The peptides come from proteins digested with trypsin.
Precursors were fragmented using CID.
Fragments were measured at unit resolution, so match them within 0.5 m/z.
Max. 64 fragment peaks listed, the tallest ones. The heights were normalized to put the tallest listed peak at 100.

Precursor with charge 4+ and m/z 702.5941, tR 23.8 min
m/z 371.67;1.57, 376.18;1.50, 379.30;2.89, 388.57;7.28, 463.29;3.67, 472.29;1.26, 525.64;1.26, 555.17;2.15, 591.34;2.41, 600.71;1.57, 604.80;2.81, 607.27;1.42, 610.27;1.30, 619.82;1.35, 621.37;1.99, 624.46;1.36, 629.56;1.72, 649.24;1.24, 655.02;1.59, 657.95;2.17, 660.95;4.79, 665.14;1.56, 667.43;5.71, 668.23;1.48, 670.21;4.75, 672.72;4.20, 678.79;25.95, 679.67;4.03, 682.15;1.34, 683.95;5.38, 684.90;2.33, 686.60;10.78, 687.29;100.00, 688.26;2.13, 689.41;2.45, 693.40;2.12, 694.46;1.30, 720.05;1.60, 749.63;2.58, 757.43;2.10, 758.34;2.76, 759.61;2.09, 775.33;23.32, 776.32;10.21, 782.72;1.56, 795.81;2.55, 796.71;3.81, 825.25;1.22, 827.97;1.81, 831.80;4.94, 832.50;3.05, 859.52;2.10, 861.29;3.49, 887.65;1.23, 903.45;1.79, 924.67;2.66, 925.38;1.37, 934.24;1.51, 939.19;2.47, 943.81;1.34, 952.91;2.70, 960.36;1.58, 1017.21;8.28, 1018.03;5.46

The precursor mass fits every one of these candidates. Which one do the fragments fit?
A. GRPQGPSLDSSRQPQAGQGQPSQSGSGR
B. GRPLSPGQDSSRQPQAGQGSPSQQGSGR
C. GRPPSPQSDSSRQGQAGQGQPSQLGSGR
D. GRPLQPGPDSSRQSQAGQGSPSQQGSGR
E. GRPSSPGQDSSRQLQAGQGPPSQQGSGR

A
How many b and y ions match? 20 for A, 15 for B, 8 for C, 15 for D and 5 for E.

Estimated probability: 0.99
Peak identities:
463.29	y5
591.34	y6
775.33	y8
924.67	b18^2+
1017.21	b20^2+
678.79	b20^3+
757.43	y8-18
776.32	y8 isotope